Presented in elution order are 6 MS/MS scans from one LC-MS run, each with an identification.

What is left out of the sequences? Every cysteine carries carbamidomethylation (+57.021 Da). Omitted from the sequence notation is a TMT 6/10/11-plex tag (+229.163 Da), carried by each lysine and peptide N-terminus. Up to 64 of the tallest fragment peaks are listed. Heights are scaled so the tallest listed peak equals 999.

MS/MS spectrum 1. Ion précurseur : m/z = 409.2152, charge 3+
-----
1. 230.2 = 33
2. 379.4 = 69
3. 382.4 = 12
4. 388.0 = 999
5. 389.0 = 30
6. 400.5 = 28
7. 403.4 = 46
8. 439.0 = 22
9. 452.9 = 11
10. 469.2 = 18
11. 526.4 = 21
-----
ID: RAGAGDFM(ox)R, very likely
Calculated mass: 1224.6236 Da | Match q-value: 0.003 | Stretches of unproven order: R1-D6, F7-M8
What each peak is: y3 469.2, b6 2+ 379.4, b8 2+ 526.4, precursor-H2O 3+ 403.4

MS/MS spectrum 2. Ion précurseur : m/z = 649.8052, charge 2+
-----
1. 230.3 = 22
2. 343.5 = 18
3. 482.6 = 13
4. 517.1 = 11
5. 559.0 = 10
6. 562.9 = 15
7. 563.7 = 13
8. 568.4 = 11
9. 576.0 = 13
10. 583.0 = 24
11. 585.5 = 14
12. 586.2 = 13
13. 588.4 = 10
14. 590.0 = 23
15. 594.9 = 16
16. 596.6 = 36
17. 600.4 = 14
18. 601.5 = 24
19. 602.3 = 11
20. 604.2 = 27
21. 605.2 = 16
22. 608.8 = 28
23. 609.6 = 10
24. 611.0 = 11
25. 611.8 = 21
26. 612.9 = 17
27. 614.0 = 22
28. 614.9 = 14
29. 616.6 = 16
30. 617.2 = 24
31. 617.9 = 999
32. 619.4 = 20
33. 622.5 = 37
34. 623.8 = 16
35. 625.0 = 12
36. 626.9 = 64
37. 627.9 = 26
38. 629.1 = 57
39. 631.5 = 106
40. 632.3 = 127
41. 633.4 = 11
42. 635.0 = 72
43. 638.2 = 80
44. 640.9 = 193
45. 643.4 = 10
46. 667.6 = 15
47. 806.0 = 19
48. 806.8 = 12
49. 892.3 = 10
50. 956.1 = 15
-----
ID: LSCSEM(ox)NGR, very likely
Calculated mass: 1297.5958 Da | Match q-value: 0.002 | Stretches of unproven order: L1-R9
What each peak is: y5-H2O 604.2, precursor-H2O 2+ 640.9

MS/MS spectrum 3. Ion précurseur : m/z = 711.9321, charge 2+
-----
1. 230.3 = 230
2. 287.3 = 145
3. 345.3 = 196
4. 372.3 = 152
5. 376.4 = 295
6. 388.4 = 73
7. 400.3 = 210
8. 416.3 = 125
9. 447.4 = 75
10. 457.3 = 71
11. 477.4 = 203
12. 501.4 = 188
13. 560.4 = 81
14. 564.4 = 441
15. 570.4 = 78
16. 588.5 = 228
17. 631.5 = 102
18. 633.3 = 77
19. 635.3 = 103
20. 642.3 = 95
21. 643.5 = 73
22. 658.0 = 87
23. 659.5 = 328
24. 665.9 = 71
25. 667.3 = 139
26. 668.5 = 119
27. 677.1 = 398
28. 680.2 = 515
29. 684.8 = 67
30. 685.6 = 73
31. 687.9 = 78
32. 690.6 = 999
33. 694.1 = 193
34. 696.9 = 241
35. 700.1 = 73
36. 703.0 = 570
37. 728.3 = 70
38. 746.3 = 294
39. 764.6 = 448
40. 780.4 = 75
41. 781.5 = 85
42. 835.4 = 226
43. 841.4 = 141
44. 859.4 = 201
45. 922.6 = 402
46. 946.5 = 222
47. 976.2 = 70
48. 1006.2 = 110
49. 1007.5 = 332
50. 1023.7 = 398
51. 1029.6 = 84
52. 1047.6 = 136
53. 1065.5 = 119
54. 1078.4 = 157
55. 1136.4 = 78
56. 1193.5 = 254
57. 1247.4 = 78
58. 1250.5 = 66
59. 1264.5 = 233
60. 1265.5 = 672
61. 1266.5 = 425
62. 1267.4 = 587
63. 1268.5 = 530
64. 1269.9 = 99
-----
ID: GLTSASLSTK, near certain
Calculated mass: 1421.8495 Da | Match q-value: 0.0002 | Stretches of unproven order: S6-L7
What each peak is: y1 376.4, y2 477.4, y3 564.4, y5 764.6, y7 922.6, y8 1023.7, b1 287.3, b2 400.3, b3 501.4, b4 588.5, b5 659.5, b8 946.5, b9 1047.6, b4-H2O 570.4, b9-H2O 1029.6, a2 372.3, a4 560.4, a5 631.5, precursor-H2O 2+ 703.0

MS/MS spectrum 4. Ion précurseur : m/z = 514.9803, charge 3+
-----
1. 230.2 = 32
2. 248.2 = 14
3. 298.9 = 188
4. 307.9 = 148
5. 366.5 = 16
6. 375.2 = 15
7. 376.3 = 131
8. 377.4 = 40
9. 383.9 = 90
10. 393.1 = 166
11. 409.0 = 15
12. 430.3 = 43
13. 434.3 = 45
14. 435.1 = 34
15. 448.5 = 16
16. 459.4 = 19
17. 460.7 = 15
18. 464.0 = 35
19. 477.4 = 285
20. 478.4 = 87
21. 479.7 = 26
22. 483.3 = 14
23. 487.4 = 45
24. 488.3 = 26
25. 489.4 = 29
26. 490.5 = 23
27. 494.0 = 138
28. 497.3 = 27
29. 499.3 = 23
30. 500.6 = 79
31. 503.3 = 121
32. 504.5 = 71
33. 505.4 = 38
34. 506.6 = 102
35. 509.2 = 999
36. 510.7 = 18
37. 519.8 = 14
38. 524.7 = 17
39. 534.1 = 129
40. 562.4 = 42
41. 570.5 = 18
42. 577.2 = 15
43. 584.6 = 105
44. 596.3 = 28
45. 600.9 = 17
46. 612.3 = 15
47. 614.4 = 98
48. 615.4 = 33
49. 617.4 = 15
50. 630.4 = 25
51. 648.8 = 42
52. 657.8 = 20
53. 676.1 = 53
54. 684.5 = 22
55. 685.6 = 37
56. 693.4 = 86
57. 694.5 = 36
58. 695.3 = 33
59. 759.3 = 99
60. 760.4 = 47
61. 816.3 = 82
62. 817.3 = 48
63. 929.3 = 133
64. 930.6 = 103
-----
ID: LSSLEGLHTK, near certain
Calculated mass: 1541.9183 Da | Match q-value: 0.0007 | Stretches of unproven order: L1-S2, S3-L4
What each peak is: y1 376.3, y2 477.4, y3 614.4, y3 2+ 307.9, y5 2+ 393.1, b2 430.3, b4 630.4, b5 759.3, b6 816.3, b7 929.3, b8 2+ 534.1, b9 2+ 584.6, y3-H2O 596.3, y5-H2O 2+ 383.9, b3-H2O 499.3, a3 489.4, precursor-H2O 3+ 509.2, y1 13C 377.4, y2 13C 478.4, y3 13C 615.4, b5 13C 760.4, b6 13C 817.3

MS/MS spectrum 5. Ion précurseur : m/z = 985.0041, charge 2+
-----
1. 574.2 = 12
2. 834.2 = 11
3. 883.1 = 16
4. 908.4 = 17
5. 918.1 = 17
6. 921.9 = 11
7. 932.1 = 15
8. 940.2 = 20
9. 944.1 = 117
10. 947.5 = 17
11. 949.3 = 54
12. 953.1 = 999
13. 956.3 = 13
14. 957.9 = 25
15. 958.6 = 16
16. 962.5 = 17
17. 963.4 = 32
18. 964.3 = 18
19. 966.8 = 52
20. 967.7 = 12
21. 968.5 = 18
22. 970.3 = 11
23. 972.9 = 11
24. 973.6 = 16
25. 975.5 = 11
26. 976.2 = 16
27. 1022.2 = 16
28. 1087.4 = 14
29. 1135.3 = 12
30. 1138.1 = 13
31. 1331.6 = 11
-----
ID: TNEM(ox)LLNFNNLSSAR, very likely
Calculated mass: 1967.9938 Da | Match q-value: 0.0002 | Stretches of unproven order: T1-R15
What each peak is: no ion series assigned

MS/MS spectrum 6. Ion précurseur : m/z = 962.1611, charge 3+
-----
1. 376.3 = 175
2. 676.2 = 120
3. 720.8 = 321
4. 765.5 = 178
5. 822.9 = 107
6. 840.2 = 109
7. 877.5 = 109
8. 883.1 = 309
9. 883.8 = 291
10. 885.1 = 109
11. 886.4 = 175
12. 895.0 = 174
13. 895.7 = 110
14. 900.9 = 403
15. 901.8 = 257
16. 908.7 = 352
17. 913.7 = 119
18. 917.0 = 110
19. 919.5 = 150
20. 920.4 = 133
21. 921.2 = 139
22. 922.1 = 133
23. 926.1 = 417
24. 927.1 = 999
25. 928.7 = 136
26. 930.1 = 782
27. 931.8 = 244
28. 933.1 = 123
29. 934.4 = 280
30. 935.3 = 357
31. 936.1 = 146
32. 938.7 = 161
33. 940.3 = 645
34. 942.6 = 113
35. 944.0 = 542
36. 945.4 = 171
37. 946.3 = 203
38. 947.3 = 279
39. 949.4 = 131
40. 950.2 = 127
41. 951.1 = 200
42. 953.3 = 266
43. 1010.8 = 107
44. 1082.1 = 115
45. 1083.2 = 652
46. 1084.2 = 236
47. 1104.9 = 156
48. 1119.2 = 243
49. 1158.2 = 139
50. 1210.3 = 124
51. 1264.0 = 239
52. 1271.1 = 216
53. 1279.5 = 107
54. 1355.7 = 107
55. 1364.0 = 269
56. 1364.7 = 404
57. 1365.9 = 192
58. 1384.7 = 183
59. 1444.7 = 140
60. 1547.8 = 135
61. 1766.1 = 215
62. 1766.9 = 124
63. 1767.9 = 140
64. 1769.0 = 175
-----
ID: QGSSTSSSPAPVEKPYFPICMR, very likely
Calculated mass: 2883.4665 Da | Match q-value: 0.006 | Stretches of unproven order: G2-S7, P9-A10, P11-E13, P15-F17, P18-I19, C20-M21
What each peak is: y5 676.2, y8 1083.2, y9 2+ 720.8, y12 2+ 883.1, y15 2+ 1010.8, y21 2+ 1264.0, b8 951.1, b10 1119.2, b17 2+ 1104.9, b19 2+ 1210.3, b21 2+ 1355.7, y8 13C 1084.2

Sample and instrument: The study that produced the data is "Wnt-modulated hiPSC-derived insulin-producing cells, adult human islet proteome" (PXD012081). The origin of the sample is Homo sapiens. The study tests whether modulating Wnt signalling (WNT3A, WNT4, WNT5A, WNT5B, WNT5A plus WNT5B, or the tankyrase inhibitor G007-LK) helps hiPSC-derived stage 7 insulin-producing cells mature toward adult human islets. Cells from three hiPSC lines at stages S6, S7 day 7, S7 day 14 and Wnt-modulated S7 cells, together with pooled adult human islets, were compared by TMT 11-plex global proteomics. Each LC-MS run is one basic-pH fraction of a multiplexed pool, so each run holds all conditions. Experimental condition: run type: fraction series; material: hiPSC-derived pancreatic endocrine cells and adult pancreatic islets (mixed in TMT pool); extract: basic pH reversed-phase peptide fraction. The proteins were cleaved with trypsin. The measurements used Orbitrap Fusion as the mass spectrometer and CID for fragmentation. Fragment tolerance: 0.5 m/z.